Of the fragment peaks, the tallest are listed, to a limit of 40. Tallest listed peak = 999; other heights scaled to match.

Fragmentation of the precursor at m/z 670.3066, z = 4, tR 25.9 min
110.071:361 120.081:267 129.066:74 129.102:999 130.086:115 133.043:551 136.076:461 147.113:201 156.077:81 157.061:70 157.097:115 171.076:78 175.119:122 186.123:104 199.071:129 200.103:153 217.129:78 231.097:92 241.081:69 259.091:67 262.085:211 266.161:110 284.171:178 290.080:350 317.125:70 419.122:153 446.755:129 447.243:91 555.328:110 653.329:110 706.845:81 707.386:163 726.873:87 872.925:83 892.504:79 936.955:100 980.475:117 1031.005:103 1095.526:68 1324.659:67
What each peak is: 147.113 y1 | 284.171 y2 | 707.386 y5 | 892.504 y7 | 446.755 y7^2 | 1324.659 y11 | 726.873 y12^2 | 872.925 y14^2 | 936.955 y16^2 | 980.475 y17^2 | 1031.005 y18^2 | 1095.526 y19^2 | 200.103 b2 | 129.102 y1-H2O | 130.086 y1-NH3 | 266.161 y2-H2O | 129.066 int(GA) | 186.123 int(GK) | 231.097 int(ET) | 241.081 int(EE-H2O) | 259.091 int(EE) | 262.085 int(C(+57.02)E-CO) | 290.080 int(C(+57.02)E) | 419.122 int(C(+57.02)EE) | 110.071 imm H | 120.081 imm F | 133.043 imm C(cam) | 136.076 imm Y
Possible identities: {"(+43.01)-GVC(+57.02)EETSGAYEKTDTDGKFLYHK": "near certain"}
PTMs: carbamylation on the N-terminus and carbamidomethylation on C3
Share of listed intensity explained: 83%
Protein: Protein AMBP (AMBP, P02760)
Organism: Homo sapiens
Residues the ladder does not order: G1-V2, C3-E4, G8-A9, Y10-E11, T13-D16, G17-K18, F19-Y21

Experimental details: Organism of origin: Homo sapiens. Sample conditions: material: urine; clinical group: healthy; extract: protein fraction (ultrafiltration retentate, digested); fraction: fraction 7-9; method: LC-MS/MS, Q Exactive. These are HCD spectra.